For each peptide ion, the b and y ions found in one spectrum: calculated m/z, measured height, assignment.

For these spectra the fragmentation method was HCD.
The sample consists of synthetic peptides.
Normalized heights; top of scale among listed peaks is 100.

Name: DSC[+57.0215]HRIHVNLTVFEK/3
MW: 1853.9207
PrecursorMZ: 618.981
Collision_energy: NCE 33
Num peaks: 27
147.113 93 y1
203.066 7 b2
276.155 30 y2
328.632 7 b5(2+)
423.224 52 y3
453.704 100 b7(2+)
503.238 52 b8(2+)
522.292 17 y4
543.801 13 y9(2+)
560.259 100 b9(2+)
616.801 74 b10(2+)
623.340 26 y5
656.257 28 b5
667.325 85 b11(2+)
678.393 20 y11(2+)
716.859 43 b12(2+)
736.424 20 y6
746.923 28 y12(2+)
769.341 37 b6
790.394 26 b13(2+)
826.938 11 y13(2+)
850.467 59 y7
854.915 15 b14(2+)
906.400 39 b7
949.535 24 y8
1005.468 22 b8
1086.594 4 y9

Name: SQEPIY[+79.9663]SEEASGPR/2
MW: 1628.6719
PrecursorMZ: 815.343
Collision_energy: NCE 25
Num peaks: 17
216.098 17 b2
329.193 3 y3
345.140 16 b3
416.225 4 y4
487.262 5 y5
555.277 2 b5
594.750 3 y10(2+)
616.305 2 y6
643.277 100 y11(2+)
707.798 11 y12(2+)
745.348 2 y7
798.307 3 b6
832.380 10 y8
1075.409 9 y9
1188.493 2 y10
1285.546 36 y11
1414.589 5 y12

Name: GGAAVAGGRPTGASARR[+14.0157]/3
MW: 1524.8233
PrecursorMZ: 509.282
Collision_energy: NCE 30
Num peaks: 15
115.050 1 b2
186.087 20 b3
189.135 9 y1
257.124 29 b4
356.193 6 b5
415.236 1 y8(2+)
427.230 2 b6
521.797 4 y10(2+)
550.308 39 y11(2+)
585.826 100 y12(2+)
635.360 47 y13(2+)
669.355 2 b16(2+)
670.879 18 y14(2+)
706.397 2 y15(2+)
829.464 2 y8

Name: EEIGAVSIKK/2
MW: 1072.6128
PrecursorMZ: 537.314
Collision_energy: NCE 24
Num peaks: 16
147.113 14 y1
259.092 67 b2
275.208 10 y2
351.729 10 y7(2+)
372.177 12 b3
408.271 48 y8(2+)
429.198 2 b4
472.792 10 y9(2+)
475.324 25 y4
500.235 4 b5
574.392 25 y5
599.304 4 b6
645.429 15 y6
702.451 100 y7
815.535 65 y8
927.515 3 b9

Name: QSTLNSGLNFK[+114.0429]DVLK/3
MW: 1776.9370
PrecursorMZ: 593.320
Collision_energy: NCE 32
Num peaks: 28
147.113 65 y1
216.098 16 b2
260.197 38 y2
317.146 5 b3
358.719 2 y5(2+)
359.265 29 y3
430.230 4 b4
432.253 25 y6(2+)
474.292 62 y4
489.274 21 y7(2+)
544.273 8 b5
545.816 8 y8(2+)
574.327 9 y9(2+)
617.843 28 y10(2+)
631.305 2 b6
674.865 27 y11(2+)
688.326 12 b7
716.430 84 y5
731.407 9 y12(2+)
781.930 3 y13(2+)
801.410 4 b8
863.499 80 y6
977.541 100 y7
1062.521 3 b10
1090.625 13 y8
1147.647 18 y9
1234.679 13 y10
1348.722 7 y11

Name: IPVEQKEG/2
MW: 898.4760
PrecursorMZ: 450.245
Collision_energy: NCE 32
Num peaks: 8
205.082 2 y2
211.144 10 b2
333.177 19 y3
393.703 100 y7(2+)
461.235 12 y4
590.278 35 y5
689.346 33 y6
786.399 31 y7

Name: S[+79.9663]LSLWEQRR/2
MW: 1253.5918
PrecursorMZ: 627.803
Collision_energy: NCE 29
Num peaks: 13
175.119 16 y1
281.090 2 b2
331.220 2 y2
368.122 3 b3
387.704 14 y5(2+)
444.246 13 y6(2+)
459.279 14 y3
481.206 1 b4
487.762 53 y7(2+)
544.304 100 y8(2+)
588.321 42 y4
774.401 5 y5
1080.487 2 b8

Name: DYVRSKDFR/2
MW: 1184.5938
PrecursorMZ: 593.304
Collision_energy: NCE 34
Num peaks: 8
175.119 35 y1
279.098 5 b2
322.187 100 y2
534.267 3 b4
535.791 15 y8(2+)
652.341 3 y5
749.394 9 b6
864.421 37 b7

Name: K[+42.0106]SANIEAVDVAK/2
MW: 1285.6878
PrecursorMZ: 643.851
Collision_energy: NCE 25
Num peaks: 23
147.113 10 y1
218.150 23 y2
258.145 60 b2
317.218 13 y3
329.182 31 b3
428.232 2 b8(2+)
432.245 37 y4
443.225 28 b4
531.314 14 y5
535.280 2 b10(2+)
556.309 44 b5
602.351 34 y6
685.352 11 b6
731.393 100 y7
756.389 5 b7
844.477 42 y8
855.457 9 b8
958.520 54 y9
970.484 11 b9
1029.557 90 y10
1069.552 6 b10
1116.589 46 y11
1140.589 4 b11

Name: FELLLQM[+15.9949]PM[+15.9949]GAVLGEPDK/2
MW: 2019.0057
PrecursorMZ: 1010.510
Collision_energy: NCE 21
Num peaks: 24
277.118 6 b2
359.193 64 y3
390.202 24 b3
488.235 5 y4
503.286 26 b4
545.257 25 y5
616.370 27 b5
658.341 20 y6
702.828 13 y13(2+)
744.429 17 b6
757.409 7 y7
759.371 23 y14(2+)
815.913 30 y15(2+)
872.455 31 y16(2+)
885.468 5 y9
891.464 45 b7
1129.556 100 y11
1276.591 48 y12
1362.680 15 b12
1404.650 52 y13
1475.764 16 b13
1517.734 28 y14
1532.785 5 b14
1661.828 37 b15